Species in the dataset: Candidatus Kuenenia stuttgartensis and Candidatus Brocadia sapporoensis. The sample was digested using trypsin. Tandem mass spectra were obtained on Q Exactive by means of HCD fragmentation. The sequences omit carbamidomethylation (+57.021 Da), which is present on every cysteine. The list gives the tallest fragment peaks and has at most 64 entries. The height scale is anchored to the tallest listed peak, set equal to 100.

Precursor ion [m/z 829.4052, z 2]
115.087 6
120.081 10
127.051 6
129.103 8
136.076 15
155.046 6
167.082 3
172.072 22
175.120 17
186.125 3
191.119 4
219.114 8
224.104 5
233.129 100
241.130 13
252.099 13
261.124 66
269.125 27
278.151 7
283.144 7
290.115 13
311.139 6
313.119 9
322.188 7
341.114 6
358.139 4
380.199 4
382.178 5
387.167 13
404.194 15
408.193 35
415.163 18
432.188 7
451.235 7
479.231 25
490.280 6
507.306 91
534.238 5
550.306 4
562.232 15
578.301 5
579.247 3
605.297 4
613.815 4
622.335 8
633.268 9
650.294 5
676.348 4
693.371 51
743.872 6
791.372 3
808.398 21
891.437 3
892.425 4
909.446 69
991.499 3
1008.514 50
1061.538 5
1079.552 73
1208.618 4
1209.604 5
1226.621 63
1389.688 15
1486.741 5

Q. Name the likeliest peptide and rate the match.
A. GNPYFAVTDADGKFR 99%

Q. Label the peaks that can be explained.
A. 120.081 imm F, 136.076 imm Y, 155.046 b2-NH3, 172.072 b2, 175.120 y1, 186.125 internal GK, 191.119 internal FA-CO, 219.114 internal FA, 233.129 internal PY-CO, 241.130 a3, 252.099 b3-NH3, 261.124 internal PY, 269.125 b3, 283.144 internal YF-CO, 311.139 internal YF, 322.188 y2, 382.178 internal YFA, 404.194 a4, 408.193 internal PYF, 415.163 b4-NH3, 432.188 b4, 479.231 internal PYFA, 490.280 y4-NH3, 507.306 y4, 562.232 b5-NH3, 578.301 internal PYFAV, 613.815 y11^2, 622.335 y5, 633.268 b6-NH3, 650.294 b6, 676.348 y6-NH3, 693.371 y6, 743.872 y13^2, 791.372 y7-NH3, 808.398 y7, 891.437 y8-H2O, 892.425 y8-NH3, 909.446 y8, 1008.514 y9, 1061.538 y10-H2O, 1079.552 y10, 1208.618 y11-H2O, 1209.604 y11-NH3, 1226.621 y11, 1389.688 y12, 1486.741 y13

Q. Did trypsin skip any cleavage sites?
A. Missed sites: 1, after K13.